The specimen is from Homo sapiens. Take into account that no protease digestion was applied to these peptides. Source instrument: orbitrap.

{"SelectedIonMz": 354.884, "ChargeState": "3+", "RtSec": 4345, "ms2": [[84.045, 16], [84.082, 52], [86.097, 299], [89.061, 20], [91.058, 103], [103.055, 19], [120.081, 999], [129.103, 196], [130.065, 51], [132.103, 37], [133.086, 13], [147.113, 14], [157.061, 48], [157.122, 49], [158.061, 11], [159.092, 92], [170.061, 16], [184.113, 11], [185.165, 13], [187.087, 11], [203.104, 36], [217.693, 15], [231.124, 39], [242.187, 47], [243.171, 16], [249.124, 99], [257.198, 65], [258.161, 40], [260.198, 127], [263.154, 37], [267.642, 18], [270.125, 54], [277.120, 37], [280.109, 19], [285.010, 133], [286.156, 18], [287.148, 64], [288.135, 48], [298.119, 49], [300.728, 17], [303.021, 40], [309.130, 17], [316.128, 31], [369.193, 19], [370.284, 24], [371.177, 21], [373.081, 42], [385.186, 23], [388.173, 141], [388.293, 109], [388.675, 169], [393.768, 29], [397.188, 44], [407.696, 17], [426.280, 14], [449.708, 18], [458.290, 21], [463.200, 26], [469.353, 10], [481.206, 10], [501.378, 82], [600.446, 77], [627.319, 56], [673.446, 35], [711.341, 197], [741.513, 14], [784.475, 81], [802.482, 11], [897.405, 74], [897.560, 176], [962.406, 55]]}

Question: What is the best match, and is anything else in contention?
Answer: FEWVIKKI - 99%

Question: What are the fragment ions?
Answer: E-H2O immonium 84.045; K-NH3 immonium 84.082; L/I immonium 86.097; F immonium 120.081; y(1)+ 132.103; W immonium 159.092; y(2)-H2O+ 242.187; y(2)-NH3+ 243.171; a(2)+ 249.124; int KK 257.198; int WV-CO 258.161; y(2)+ 260.198; b(2)+ 277.120; int WV 286.156; int EW-CO 288.135; int EW-H2O 298.119; y(5)++ 300.728; int EW 316.128; y(3)-H2O+ 370.284; y(3)+ 388.293; y(6)++ 393.768; y(7)++ 458.290; b(3)+ 463.200; int VIKK 469.353; y(4)+ 501.378; y(5)+ 600.446; y(7)-H2O+ 897.560